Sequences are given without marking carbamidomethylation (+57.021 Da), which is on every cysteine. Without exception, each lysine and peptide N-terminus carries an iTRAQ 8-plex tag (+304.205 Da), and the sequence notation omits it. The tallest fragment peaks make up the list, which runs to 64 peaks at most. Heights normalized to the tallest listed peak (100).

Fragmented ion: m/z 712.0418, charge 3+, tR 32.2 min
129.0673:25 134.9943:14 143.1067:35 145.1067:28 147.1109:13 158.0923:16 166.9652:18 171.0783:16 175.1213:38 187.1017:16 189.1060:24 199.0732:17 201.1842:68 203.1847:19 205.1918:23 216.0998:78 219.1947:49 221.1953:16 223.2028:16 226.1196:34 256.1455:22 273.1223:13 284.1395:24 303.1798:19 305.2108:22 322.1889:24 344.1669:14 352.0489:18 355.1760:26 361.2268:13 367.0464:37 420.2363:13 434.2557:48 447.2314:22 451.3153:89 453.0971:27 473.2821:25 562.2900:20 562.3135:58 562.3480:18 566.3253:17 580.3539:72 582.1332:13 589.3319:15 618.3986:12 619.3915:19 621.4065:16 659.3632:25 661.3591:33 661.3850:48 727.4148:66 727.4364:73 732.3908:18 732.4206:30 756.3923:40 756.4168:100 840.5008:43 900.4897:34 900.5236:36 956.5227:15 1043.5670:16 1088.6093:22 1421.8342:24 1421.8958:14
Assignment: EQVASGQSSSLPWAVAGR - confident
Calculated monoisotopic mass: 2133.1121 Da
Error: -4.0 ppm
Share of listed intensity explained: 30%
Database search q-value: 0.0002
Protein match: Saccharopine dehydrogenase-like oxidoreductase (SCCPDH, A0ABI7WRZ7)
Position in protein: 30-47
Organism: Felis catus
Precursor neutral mass: 2133.104 Da
Residues whose order the peaks leave open: S5-S8, S10-L11, A14-V15, A16-G17
Fragment annotation: 756.4168 y7; 216.0998 ASG internal; 562.3135 b2; 434.2557 b1; 661.3850 b3; 175.1213 y1; 732.4206 b4; 355.1760 PWA internal; 659.3632 y6; 473.2821 y5; 305.2108 whole tag; 303.1798 y3; 1043.5670 y10; 158.0923 y1-NH3; 956.5227 y9; 273.1223 SGQ internal

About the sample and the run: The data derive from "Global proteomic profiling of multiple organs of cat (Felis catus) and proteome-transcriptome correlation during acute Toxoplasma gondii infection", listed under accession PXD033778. Sample origin: Felis catus. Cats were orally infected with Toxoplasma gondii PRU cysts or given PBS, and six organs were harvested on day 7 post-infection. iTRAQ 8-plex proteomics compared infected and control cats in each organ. Experimental condition: time: 7 days post-infection. Cleaved with trypsin. Instrument of acquisition: TripleTOF 5600.